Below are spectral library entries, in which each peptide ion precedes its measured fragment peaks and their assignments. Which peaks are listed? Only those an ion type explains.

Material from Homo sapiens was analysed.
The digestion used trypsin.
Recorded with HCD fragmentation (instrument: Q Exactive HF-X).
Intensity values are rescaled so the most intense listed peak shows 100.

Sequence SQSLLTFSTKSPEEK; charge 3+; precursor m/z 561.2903
120.08 / 44 [F immonium]
129.10 / 100 [y1-H2O]
130.09 / 28 [y1-NH3]
147.11 / 62 [y1]
199.07 / 20 [b2-NH3]
216.10 / 70 [b2]
258.14 / 19 [y2-H2O]
276.15 / 14 [y2]
502.25 / 21 [y4]
577.29 / 28 [y10(2+)]
589.28 / 21 [y5]
633.83 / 30 [y11(2+)]
733.89 / 29 [y13(2+)]
905.45 / 20 [y8]
1052.53 / 20 [y9]
1153.57 / 22 [y10]
Confidence in the match: 99%

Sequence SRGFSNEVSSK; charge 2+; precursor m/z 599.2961
84.04 / 17 [E-H2O immonium]
84.08 / 47 [K-NH3 immonium]
102.06 / 26 [E immonium]
112.09 / 23 [R-NH3 immonium]
120.08 / 59 [F immonium]
129.10 / 100 [y1-H2O]
129.11 / 17 [R immonium]
130.09 / 41 [y1-NH3]
147.11 / 88 [y1]
216.13 / 20 [y2-H2O]
234.14 / 50 [y2]
321.18 / 59 [y3]
535.26 / 23 [b5]
590.28 / 51 [precursor-H2O(2+)]
590.78 / 32 [precursor-NH3(2+)]
778.35 / 71 [b7]
877.41 / 34 [b8]
Confidence in the match: 99%